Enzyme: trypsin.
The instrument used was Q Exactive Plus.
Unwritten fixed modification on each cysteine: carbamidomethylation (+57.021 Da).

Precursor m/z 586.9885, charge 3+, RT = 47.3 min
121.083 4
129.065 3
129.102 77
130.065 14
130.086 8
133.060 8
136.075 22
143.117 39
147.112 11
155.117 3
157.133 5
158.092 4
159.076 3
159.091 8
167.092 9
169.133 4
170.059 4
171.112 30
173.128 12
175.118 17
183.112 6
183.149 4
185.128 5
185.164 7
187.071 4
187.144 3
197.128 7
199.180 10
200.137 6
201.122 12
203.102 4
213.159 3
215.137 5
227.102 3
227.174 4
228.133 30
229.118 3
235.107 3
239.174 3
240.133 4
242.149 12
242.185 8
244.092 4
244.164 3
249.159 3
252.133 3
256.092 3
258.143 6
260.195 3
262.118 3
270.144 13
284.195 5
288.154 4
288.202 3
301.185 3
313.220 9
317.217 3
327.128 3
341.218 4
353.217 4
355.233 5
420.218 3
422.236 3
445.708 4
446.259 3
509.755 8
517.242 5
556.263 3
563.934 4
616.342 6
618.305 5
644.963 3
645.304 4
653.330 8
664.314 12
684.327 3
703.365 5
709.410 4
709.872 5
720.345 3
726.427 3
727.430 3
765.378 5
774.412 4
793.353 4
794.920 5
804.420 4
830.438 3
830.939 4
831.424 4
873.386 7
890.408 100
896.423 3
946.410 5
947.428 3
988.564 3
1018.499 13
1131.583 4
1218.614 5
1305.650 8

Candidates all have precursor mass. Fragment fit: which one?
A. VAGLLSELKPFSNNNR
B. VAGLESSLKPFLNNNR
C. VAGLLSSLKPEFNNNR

Choose C, VAGLLSSLKPEFNNNR. Matched ions (b and y): 11 for A, 8 for B and 18 for C.

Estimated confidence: 99%
Identified fragments: {"175.118": "y1", "517.242": "y4", "664.314": "y5", "793.353": "y6", "890.408": "y7", "445.708": "y7++", "1018.499": "y8", "509.755": "y8++", "1131.583": "y9", "1218.614": "y10", "1305.650": "y11", "653.330": "y11++", "709.872": "y12++", "794.920": "y14++", "830.438": "y15++", "171.112": "b2", "228.133": "b3", "341.218": "b4", "158.092": "y1-NH3", "873.386": "y7-NH3", "143.117": "a2", "200.137": "a3", "313.220": "a4", "129.065": "int. AG", "173.128": "int. LS-CO", "183.112": "int. LS-H2O", "199.180": "int. LL-CO", "201.122": "int. LS", "227.102": "int. PE", "227.174": "int. LL", "242.149": "int. AGL", "242.185": "int. LK", "262.118": "int. FN", "270.144": "int. LSS-H2O", "284.195": "int. GLL", "288.154": "int. LSS", "355.233": "int. AGLL", "830.939": "y15++ 13C"}